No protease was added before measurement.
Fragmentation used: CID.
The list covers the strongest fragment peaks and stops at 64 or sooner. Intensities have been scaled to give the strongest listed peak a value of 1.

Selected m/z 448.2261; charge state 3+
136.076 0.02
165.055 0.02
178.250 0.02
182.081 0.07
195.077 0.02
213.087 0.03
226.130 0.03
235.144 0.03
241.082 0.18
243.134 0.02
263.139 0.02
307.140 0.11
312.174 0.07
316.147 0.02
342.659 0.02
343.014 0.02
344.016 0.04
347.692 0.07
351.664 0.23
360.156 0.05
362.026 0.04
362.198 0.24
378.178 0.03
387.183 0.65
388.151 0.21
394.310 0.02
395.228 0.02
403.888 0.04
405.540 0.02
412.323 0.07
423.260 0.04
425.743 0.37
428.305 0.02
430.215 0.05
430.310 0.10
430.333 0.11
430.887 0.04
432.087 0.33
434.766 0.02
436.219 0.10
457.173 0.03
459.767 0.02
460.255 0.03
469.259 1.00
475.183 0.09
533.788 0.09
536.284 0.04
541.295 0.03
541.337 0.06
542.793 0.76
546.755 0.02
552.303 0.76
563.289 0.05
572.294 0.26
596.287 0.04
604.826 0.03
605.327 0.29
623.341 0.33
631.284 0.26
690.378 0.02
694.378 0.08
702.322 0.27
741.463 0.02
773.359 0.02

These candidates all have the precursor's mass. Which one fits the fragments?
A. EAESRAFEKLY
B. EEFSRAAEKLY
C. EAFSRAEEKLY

(B)
b and y ions that find a matching peak: 3 for A, 10 for B and 3 for C.

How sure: almost certain
Fragment matches: y1+ 182.081, y3+ 423.260, y4+ 552.303, y5+ 623.341, y5++ 312.174, y6+ 694.378, y6++ 347.692, y7++ 425.743, y8++ 469.259, y9++ 542.793, y9+++ 362.198, y5-H2O+ 605.327, y8-H2O++ 460.255, y9-H2O++ 533.788, b2-H2O+ 241.082, b3-H2O+ 388.151, b4-H2O+ 475.183, b5-H2O+ 631.284, b5-H2O++ 316.147, b6-H2O+ 702.322, b6-H2O++ 351.664, b7-H2O+ 773.359, b7-H2O++ 387.183, b10-H2O++ 572.294, Imm-Y 136.076